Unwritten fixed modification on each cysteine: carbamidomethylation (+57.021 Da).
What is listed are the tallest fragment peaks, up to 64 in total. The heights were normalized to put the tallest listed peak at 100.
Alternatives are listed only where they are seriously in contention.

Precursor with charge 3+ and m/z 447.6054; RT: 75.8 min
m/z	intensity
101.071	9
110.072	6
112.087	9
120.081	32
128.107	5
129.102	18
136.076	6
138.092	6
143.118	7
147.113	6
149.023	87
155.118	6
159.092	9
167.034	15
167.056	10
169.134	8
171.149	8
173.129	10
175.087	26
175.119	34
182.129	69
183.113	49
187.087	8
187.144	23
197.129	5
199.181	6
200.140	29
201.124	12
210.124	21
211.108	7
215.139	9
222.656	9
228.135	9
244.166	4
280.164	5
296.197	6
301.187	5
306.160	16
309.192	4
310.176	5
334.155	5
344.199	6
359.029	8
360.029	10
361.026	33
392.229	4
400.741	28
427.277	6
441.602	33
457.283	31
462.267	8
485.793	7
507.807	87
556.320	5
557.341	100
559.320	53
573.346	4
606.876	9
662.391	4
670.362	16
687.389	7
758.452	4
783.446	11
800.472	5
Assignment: QVVTLLNELRR
Estimated probability: 0.99
Chemical formula: C58H105N19O17; Theoretical neutral mass: 1339.7936 Da; Precursor mass error: +0.6 ppm; Residues the ladder does not order: L9-R10
Peak annotations: 557.341 y9^2+, 507.807 y8^2+, 183.113 int VT-H2O, 175.119 y1, 441.602 precursor-H2O^3+, 457.283 y7^2+, 200.140 a2, 400.741 y6^2+, 187.144 int TL-CO, 210.124 b2-H2O, 670.362 y5-NH3, 201.124 int VT, 783.446 y6-NH3, 173.129 int VT-CO, 101.071 a1, 215.139 int TL, 606.876 y10^2+, 222.656 y3^2+, 112.087 imm. R-NH3, 228.135 b2, 687.389 y5, 211.108 b2-NH3, 344.199 y5^2+, 427.277 y3-NH3, 800.472 y6, 556.320 y4-NH3, 310.176 b3-NH3, 197.129 int TL-H2O, 392.229 y6-NH3^2+, 309.192 b3-H2O, 573.346 y4

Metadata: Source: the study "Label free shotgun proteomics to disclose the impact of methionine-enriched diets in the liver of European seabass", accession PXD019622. Species of origin: Dicentrarchus labrax. Proteins were cut into peptides with trypsin. Spectra were acquired on Q Exactive.